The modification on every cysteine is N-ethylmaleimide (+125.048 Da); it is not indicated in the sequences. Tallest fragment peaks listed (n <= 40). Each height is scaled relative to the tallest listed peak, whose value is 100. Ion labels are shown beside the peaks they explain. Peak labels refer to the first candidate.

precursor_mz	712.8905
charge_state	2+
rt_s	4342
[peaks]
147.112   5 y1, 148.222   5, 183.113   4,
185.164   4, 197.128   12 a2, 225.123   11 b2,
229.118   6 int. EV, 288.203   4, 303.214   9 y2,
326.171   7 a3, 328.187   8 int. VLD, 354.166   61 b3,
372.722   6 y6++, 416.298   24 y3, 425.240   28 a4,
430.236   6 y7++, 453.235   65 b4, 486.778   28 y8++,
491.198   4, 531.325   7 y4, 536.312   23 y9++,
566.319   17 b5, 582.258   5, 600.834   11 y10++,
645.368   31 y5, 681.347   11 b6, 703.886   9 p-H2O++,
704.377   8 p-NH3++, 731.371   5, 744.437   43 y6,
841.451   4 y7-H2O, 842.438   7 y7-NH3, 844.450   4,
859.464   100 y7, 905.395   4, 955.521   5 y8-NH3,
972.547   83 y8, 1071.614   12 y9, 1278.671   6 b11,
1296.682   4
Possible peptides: {"(-17.03)-QLEVLDVNDIRK": "99%"}
Mods: cyclisation to pyroglutamate on the N-terminus
Chemical formula: C62H105N17O21
Precursor mass error: -0.5 ppm
Explained intensity: 94%
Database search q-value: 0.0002
Measured neutral mass: 1423.766 Da

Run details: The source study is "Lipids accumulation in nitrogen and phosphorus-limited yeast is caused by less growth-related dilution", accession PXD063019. The study covers Yarrowia lipolytica and Rhodotorula toruloides. Experimental condition: strain: IFO0880; material: cells; method: label-free data-dependent acquisition, Orbitrap Fusion Lumos. Digestion: trypsin. Precursor fragmentation: HCD.